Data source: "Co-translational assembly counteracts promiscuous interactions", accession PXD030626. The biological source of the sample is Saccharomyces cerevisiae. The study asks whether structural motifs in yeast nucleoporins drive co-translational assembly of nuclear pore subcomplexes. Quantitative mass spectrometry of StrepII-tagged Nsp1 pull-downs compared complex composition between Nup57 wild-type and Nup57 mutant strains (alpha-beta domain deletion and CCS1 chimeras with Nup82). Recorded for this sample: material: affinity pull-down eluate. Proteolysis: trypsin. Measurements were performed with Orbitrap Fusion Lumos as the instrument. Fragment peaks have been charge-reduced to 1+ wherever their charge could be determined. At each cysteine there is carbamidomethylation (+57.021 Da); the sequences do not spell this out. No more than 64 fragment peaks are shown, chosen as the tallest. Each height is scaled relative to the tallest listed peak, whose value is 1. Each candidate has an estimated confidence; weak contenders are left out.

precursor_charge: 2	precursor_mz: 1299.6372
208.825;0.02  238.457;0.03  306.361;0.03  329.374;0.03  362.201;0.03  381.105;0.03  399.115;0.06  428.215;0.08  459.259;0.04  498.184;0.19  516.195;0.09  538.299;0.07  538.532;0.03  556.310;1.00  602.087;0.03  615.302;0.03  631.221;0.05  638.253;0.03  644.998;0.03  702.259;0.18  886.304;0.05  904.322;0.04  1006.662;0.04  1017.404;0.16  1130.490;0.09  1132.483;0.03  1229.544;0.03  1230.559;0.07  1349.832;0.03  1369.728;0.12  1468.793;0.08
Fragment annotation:
362.20	y3
459.26	y4
556.31	y5
1369.73	y12
1468.79	y13
516.20	b5
631.22	b6
702.26	b7
904.32	b9
1017.40	b10
1130.49	b11
1229.54	b12
538.30	y5-H2O
399.12	b4-H2O
498.18	b5-H2O
886.30	b9-H2O
Proposed sequence: (fo)-DGESVDASDLLVVLEEETLPPSQK - toss-up, 40%